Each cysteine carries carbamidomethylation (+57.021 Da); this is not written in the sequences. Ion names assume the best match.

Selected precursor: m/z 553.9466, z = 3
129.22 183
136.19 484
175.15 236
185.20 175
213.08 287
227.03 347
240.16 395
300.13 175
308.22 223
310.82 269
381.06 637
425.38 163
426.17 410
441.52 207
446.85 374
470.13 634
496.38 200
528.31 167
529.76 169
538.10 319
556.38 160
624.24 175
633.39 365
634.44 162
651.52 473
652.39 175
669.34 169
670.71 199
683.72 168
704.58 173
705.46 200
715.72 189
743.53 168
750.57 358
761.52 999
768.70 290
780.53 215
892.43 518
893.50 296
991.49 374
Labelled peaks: 175.15 y1 +R | 470.13 y4 +GHT | 633.39 y5 +Y | 704.58 y6 +A | 761.52 y7 +G | 381.06 y7 2+ | 892.43 y8 +M | 446.85 y8 2+ | 991.49 y9 +V | 496.38 y9 2+ | 129.22 b2 2+ +QQ | 556.38 b5 +ADL | 669.34 b6 +I | 768.70 b7 +V | 624.24 b12 2+ | 743.53 b14 2+ +HT | 240.16 b2-NH3 | 426.17 b4-NH3 | 441.52 b8-H2O 2+ | 300.13 a3 | 528.31 a5 | 136.19 Imm-Y | 634.44 y5 isotope | 893.50 y8 isotope
Ranked matches:
1. QQADLIVMGAYGHTR [0.99]
PTMs: none; Calculated mass: 1658.8199 Da; Matched intensity: 67%; Backbone bonds with an ion: 10 of 14; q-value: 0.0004; Precursor neutral mass: 1658.818 Da

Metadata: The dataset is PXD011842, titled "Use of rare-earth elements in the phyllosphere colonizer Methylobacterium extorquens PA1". Sample species: Methylorubrum extorquens PA1. The protein sample was treated with trypsin for digestion. Fragment spectra were generated by HCD and measured on Orbitrap Fusion. Expect fragment mass errors of up to 0.5 m/z.